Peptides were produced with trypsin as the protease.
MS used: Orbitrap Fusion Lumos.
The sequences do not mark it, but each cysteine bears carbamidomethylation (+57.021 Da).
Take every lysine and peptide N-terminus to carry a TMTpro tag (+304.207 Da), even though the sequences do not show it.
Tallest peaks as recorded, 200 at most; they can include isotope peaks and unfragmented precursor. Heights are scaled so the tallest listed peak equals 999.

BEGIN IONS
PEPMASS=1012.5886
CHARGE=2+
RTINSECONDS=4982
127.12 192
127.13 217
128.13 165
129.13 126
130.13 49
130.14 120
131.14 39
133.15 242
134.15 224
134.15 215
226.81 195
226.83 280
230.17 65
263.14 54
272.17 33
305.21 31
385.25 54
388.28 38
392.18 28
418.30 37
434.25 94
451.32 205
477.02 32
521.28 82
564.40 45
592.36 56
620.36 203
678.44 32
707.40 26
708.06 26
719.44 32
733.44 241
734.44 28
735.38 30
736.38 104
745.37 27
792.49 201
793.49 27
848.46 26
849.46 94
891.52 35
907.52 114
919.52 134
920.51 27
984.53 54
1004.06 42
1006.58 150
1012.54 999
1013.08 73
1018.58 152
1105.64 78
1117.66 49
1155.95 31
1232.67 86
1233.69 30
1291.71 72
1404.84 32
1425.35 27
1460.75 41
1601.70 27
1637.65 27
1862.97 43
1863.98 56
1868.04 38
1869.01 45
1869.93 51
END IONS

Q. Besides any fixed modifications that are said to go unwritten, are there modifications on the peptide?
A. None to report.

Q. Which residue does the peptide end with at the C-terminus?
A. Lysine, written K.

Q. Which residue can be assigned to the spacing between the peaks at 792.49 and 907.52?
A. Spacing 115.03 -> aspartate (D), residue mass 115.03.

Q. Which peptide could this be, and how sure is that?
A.
* ESVIWVVDGGNIK - 99%

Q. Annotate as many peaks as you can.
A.
ion	m/z
reporter ion	127.12
reporter ion	127.13
reporter ion	128.13
reporter ion	129.13
reporter ion	130.13
reporter ion	130.14
reporter ion	131.14
reporter ion	133.15
reporter ion	134.15
reporter ion	134.15
tag ion	305.21
b1	434.25
y1	451.32
b2	521.28
y2	564.40
a3	592.36
b3	620.36
y3	678.44
b4	733.44
b4 isotope	734.44
y5	792.49
y5 isotope	793.49
a5	891.52
y6	907.52
b5	919.52
precursor-17^2	1004.06
y7	1006.58
b6	1018.58
y8	1105.64
b7	1117.66
b8	1232.67
b8 isotope	1233.69
y9	1291.71
y10	1404.84
b11	1460.75

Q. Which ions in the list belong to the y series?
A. y1, y2, y3, y5, y6, y7, y8, y9 and y10.